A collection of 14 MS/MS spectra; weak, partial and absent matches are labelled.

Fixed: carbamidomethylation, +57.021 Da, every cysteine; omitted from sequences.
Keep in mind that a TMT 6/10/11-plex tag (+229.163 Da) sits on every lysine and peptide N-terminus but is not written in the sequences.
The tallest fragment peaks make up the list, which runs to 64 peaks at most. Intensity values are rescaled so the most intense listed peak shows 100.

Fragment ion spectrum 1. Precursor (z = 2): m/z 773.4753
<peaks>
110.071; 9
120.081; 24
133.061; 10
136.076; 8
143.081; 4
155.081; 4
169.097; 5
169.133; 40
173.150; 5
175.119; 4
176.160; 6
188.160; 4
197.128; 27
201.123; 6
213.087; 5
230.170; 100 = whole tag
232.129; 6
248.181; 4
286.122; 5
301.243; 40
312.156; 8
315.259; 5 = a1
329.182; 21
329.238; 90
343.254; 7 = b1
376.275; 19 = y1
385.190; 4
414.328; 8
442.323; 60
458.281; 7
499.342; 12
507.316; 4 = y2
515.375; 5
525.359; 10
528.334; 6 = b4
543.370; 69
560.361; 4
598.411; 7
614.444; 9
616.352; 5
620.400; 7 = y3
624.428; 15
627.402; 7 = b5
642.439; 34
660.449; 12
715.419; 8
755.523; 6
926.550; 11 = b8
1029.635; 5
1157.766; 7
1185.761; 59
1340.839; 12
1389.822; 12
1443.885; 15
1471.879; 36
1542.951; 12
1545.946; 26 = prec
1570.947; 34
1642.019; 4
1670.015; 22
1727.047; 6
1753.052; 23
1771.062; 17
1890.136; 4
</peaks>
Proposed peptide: LGGAVLADIMK (prob. 0.80)

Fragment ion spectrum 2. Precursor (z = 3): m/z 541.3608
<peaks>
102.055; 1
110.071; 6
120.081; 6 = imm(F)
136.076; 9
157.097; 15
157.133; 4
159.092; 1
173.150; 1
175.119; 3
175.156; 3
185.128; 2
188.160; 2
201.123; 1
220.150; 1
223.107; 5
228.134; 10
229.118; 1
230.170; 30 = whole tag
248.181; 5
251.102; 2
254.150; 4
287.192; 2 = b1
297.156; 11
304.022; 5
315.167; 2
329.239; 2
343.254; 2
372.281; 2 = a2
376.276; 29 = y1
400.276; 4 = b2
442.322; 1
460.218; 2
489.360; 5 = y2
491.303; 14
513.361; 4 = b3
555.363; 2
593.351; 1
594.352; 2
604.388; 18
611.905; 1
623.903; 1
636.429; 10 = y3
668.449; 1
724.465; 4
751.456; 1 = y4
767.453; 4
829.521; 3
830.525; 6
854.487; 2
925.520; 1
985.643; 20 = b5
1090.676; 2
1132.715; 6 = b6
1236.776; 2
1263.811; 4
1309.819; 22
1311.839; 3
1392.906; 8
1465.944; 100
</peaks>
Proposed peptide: GLLKDFLK isolated at M+1 (prob. 0.99)

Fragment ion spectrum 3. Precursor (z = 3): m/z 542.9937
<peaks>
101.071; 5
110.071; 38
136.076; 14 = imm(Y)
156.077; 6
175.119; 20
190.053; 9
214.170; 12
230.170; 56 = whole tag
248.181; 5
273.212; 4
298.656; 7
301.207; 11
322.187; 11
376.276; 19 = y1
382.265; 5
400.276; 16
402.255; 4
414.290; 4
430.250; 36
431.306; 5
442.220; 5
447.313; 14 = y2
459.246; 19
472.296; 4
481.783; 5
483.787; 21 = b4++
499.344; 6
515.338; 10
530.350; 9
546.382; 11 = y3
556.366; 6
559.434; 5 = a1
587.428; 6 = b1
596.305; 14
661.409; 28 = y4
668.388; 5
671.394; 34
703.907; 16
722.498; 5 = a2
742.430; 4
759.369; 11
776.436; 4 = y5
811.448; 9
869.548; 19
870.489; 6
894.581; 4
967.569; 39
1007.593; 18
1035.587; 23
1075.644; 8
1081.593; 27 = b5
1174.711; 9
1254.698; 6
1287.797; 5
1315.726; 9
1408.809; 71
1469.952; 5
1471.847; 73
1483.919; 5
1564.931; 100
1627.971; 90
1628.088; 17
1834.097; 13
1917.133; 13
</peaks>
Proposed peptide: KYTN[Deamidated]DVAK (prob. 0.90)

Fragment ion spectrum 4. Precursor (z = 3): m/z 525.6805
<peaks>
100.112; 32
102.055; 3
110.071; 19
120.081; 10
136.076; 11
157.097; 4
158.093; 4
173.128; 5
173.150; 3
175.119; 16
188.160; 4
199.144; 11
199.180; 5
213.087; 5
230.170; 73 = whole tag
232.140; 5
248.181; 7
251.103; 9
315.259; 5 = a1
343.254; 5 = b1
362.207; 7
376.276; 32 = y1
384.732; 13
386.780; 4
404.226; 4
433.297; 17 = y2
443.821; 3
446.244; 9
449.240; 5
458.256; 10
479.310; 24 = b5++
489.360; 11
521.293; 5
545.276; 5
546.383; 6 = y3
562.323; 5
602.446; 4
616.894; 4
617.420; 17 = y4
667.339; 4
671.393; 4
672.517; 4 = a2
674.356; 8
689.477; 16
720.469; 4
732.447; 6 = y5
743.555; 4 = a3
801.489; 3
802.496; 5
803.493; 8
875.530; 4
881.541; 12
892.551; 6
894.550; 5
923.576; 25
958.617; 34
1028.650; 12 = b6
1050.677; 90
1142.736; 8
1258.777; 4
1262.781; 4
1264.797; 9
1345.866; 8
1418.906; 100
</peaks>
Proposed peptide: LKAADALGK isolated at M+1 (prob. 0.99)

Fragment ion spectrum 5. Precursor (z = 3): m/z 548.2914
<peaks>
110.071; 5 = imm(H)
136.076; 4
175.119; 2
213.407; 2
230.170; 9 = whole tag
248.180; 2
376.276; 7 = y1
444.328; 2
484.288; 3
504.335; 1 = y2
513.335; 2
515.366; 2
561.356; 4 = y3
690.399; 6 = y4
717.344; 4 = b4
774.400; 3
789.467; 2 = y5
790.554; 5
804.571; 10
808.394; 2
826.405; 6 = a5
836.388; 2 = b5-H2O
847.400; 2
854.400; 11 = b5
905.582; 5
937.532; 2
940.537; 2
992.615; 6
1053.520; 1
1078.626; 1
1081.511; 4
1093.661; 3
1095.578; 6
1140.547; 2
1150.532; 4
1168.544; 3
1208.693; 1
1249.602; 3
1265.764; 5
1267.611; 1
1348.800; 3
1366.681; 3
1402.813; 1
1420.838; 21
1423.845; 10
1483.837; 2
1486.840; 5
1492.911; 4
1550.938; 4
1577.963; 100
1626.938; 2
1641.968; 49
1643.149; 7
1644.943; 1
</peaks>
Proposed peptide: GWEN[Deamidated]HVEGQK (prob. 0.85)

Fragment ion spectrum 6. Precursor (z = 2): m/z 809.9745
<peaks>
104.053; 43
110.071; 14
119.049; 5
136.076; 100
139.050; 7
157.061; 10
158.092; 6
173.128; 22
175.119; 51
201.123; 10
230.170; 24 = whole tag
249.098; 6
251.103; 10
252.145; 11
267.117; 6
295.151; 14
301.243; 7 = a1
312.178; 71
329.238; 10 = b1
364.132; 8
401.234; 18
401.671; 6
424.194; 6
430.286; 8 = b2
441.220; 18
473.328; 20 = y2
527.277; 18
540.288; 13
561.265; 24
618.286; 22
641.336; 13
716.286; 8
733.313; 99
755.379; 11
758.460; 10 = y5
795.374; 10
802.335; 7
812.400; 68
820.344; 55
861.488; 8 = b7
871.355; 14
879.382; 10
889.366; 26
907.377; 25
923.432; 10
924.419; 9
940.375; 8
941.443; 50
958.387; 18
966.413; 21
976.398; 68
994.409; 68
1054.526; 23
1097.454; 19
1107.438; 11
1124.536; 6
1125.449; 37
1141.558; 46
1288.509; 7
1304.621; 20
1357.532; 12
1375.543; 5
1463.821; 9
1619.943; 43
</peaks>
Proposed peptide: VTVSSASPTSPK (prob. 0.30)

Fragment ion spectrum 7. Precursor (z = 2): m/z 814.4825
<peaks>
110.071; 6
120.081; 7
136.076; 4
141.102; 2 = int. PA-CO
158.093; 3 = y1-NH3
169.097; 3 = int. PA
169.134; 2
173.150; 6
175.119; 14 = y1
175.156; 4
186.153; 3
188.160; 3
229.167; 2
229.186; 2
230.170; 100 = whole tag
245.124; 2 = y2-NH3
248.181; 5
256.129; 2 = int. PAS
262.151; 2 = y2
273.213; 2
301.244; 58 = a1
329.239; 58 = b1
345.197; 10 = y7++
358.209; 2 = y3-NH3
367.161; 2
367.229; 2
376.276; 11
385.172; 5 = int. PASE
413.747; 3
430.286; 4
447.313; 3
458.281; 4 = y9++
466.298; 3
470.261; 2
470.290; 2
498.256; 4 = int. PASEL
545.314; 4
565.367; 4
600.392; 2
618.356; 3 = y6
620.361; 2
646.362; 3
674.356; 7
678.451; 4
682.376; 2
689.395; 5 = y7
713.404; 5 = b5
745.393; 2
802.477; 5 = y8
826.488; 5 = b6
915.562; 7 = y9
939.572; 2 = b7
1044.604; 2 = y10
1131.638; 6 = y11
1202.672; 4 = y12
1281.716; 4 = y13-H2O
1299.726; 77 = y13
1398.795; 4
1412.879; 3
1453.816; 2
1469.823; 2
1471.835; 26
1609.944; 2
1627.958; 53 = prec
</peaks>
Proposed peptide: VPASELLASGVLSR (prob. 0.99)

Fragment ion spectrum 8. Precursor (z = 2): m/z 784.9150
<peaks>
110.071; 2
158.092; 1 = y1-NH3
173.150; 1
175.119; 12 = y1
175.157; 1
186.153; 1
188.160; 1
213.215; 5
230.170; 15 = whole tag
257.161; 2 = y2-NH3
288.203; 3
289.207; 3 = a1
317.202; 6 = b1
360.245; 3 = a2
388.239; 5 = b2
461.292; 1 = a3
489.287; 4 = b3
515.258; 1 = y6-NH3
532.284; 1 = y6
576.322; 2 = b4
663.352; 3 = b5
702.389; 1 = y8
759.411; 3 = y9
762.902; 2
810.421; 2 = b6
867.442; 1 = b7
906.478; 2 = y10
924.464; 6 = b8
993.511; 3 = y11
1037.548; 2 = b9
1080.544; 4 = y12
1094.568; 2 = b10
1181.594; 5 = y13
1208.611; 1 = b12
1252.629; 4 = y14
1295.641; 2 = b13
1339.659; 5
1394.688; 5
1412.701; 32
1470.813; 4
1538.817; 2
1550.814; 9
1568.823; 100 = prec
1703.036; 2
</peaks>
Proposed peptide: SATSSFGGLGGGSVR (prob. 0.99)

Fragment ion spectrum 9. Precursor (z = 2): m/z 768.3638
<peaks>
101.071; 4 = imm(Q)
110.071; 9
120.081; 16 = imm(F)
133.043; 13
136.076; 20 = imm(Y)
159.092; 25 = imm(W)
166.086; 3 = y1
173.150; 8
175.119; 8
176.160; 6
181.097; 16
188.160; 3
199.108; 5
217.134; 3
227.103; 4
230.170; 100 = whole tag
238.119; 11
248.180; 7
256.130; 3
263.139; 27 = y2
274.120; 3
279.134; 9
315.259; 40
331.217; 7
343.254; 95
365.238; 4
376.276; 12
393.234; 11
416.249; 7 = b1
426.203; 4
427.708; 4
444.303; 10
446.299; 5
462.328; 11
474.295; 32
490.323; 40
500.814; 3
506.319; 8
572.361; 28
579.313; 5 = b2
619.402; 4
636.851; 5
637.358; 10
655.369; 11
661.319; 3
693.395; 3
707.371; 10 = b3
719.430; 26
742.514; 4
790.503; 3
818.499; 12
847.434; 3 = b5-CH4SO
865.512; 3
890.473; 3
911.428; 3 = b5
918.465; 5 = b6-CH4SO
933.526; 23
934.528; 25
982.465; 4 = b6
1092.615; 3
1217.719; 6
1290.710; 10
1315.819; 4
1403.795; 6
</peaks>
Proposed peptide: WYQM[Oxidation]GAYQPF (prob. 0.85)

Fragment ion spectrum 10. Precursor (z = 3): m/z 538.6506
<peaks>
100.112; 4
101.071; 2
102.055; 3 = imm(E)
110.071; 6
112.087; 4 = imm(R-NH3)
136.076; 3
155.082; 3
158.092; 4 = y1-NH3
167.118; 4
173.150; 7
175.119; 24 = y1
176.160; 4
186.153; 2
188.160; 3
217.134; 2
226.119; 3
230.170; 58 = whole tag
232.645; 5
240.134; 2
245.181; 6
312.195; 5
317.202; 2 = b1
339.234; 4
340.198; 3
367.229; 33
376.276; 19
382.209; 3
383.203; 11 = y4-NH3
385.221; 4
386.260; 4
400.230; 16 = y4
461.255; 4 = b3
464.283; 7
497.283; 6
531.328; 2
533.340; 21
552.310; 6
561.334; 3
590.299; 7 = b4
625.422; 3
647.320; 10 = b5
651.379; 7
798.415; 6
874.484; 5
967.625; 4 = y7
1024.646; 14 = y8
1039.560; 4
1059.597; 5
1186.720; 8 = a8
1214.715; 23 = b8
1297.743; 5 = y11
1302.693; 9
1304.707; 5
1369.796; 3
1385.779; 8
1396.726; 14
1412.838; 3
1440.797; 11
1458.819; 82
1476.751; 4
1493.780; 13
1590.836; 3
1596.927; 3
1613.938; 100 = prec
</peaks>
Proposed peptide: SGSEGPLKPGAR (prob. 0.99)

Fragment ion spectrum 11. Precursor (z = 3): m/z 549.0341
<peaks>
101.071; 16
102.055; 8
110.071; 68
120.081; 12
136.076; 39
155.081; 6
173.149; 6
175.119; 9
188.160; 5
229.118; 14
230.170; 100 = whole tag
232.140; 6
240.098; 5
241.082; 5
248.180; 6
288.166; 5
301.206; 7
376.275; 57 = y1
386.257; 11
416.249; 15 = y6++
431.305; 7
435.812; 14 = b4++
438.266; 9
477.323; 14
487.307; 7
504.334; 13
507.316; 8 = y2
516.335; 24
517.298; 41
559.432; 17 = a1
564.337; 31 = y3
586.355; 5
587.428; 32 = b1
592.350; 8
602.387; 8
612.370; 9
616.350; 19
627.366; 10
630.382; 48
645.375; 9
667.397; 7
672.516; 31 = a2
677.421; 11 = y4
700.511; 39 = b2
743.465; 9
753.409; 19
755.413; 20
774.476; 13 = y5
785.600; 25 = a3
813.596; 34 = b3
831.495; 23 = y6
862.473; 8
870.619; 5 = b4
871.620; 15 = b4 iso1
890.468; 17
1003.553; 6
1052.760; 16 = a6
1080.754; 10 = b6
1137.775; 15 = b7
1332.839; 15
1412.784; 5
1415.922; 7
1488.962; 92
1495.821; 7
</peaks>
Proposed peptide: KLLGPLGMK isolated at M+1 (prob. 0.99)

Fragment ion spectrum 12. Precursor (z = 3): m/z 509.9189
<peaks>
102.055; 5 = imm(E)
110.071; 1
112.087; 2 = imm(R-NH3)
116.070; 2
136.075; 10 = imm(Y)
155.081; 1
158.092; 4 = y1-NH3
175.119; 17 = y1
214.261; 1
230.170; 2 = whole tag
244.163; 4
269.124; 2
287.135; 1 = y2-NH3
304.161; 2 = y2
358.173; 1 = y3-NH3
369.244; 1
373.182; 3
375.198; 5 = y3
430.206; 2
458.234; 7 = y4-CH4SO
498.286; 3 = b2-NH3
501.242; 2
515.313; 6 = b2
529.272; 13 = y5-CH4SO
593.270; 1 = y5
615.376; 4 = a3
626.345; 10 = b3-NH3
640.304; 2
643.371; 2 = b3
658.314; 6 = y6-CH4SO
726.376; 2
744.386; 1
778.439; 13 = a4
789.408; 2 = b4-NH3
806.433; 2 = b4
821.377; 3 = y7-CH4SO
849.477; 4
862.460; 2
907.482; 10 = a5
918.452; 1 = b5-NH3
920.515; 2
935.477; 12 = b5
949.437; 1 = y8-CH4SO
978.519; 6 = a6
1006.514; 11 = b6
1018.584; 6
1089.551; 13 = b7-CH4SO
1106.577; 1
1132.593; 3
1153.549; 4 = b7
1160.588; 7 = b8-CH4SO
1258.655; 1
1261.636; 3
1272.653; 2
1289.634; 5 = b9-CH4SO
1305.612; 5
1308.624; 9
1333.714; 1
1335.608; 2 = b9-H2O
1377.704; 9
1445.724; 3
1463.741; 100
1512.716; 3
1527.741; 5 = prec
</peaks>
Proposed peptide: REQYEAM[Oxidation]AER (prob. 0.99)

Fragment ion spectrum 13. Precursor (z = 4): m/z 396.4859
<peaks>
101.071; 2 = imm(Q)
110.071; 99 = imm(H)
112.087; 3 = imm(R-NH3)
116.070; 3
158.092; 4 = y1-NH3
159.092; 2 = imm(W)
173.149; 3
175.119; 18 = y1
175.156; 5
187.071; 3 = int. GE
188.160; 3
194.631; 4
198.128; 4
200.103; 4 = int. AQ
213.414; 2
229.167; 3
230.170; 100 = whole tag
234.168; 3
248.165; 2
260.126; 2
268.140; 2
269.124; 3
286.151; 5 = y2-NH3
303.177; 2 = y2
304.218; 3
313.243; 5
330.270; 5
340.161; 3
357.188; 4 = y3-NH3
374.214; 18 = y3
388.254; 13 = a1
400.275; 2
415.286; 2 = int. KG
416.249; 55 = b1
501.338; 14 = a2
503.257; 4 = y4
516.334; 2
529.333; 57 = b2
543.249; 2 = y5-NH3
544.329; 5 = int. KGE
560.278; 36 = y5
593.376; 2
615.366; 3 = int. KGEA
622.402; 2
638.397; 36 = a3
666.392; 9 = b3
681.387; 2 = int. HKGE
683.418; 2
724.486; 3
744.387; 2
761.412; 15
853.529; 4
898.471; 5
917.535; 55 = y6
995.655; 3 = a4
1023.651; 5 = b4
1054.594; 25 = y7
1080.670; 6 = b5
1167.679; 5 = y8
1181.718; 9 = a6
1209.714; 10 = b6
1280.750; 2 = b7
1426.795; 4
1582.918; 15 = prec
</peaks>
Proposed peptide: WLHKGEAQR (prob. 0.99)

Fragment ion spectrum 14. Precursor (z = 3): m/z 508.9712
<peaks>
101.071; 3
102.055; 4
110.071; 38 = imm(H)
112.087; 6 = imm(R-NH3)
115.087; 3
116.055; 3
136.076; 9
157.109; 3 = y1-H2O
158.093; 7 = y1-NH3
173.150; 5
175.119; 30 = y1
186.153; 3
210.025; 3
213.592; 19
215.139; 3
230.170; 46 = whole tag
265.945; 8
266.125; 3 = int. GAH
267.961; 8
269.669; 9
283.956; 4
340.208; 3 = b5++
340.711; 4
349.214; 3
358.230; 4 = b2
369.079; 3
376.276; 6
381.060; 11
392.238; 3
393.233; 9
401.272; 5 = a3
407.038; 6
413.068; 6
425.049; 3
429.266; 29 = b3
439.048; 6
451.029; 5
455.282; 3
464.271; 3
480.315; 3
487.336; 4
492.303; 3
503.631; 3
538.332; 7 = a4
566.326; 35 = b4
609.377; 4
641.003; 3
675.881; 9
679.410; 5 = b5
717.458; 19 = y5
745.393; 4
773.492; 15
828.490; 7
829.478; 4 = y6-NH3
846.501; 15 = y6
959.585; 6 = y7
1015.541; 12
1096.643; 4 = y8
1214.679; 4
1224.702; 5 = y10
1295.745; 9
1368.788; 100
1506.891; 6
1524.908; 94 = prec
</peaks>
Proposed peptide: AGAHLQ[Deamidated]GGAKR (prob. 0.99)

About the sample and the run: Taxon: Homo sapiens. The proteins had been digested by trypsin. Data were collected on Q Exactive HF-X. Fragment m/z values are singly charged equivalents where a charge could be assigned, and as recorded otherwise.